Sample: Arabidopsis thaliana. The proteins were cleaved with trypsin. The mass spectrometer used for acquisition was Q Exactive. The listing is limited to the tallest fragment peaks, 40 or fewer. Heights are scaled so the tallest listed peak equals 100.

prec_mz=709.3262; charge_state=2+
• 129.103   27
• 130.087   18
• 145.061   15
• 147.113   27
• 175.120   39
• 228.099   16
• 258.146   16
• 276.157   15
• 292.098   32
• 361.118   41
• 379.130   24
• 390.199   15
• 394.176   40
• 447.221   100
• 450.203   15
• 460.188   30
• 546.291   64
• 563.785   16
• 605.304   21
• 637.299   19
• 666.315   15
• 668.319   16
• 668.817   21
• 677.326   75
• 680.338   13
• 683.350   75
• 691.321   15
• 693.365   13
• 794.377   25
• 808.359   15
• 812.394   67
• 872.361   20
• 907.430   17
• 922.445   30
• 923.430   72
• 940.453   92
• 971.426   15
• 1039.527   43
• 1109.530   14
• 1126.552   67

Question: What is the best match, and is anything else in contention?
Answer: SGM[Oxidation]SVQEHVGNEK
Confidence: near certain, 99%

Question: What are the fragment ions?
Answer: 129.10 y1-H2O | 130.09 y1-NH3 | 145.06 b2 | 147.11 y1 | 228.10 b3-CH4SO | 258.15 y2-H2O | 276.16 y2 | 292.10 b3 | 361.12 b4-H2O | 379.13 b4 | 390.20 y3 | 447.22 y4 | 460.19 b5-H2O | 546.29 y5 | 563.79 y10++ | 605.30 y11-CH4SO++ | 637.30 y11++ | 677.33 prec-CH4SO++ | 683.35 y6 | 794.38 y7-H2O | 808.36 b8-CH4SO | 812.39 y7 | 872.36 b8 | 907.43 b9-CH4SO | 922.45 y8-H2O | 923.43 y8-NH3 | 940.45 y8 | 971.43 b9 | 1039.53 y9 | 1109.53 y10-NH3 | 1126.55 y10